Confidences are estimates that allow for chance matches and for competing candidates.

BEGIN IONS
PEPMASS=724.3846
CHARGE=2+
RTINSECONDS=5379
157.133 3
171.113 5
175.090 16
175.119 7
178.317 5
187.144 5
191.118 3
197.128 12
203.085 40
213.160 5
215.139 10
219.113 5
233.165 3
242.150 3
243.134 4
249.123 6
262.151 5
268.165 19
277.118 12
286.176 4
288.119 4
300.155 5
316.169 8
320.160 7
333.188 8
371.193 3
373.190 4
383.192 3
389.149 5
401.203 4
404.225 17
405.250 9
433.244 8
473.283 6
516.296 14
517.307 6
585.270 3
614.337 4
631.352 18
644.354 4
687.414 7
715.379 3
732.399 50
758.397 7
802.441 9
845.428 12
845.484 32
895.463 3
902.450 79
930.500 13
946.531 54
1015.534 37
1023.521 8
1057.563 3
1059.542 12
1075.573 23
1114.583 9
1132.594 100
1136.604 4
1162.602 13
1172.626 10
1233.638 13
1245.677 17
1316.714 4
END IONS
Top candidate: MAIGETITNIAASR
Reliability: weak
Runners-up: MAIGETLTNIAASR (weak)
Mass alone cannot separate the I and L versions.
Neutral mass: 1446.755 Da
Peaks accounted for (top candidate): {"int IG": 171.113, "a_2": 175.090, "y_1": 175.119, "int TI-28": 187.144, "int TI-18": 197.128, "b_2": 203.085, "int TI": 215.139, "int AIG": 242.150, "y_2": 262.151, "int GET": 288.119, "int IGE": 300.155, "b_3": 316.169, "y_3": 333.188, "int AIGE": 371.193, "b_4": 373.190, "int IGET": 401.203, "y_4": 404.225, "y_5": 517.307, "b_6-18": 585.270, "y_6": 631.352, "parent-18(2+)": 715.379, "y_7": 732.399, "y_8": 845.484, "y_9": 946.531, "y_10-18": 1057.563, "y_10": 1075.573, "y_11-18": 1114.583, "y_11": 1132.594, "y_12": 1245.677, "y_13": 1316.714}
Likely interfering peptide: FELEQDTLGQIR (2+, m/z 724.88): b_2 277.118, y_4 473.283, y_6 687.414, y_7 802.441, y_8 930.500, y_9 1059.542, y_10 1172.626

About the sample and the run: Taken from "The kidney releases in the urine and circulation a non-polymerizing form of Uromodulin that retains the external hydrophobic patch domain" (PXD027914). Recorded for this sample: organism: Homo sapiens; method: Orbitrap Fusion Lumos, trypsin digest, EThcD. The digestion used trypsin. Fragmentation used: HCD.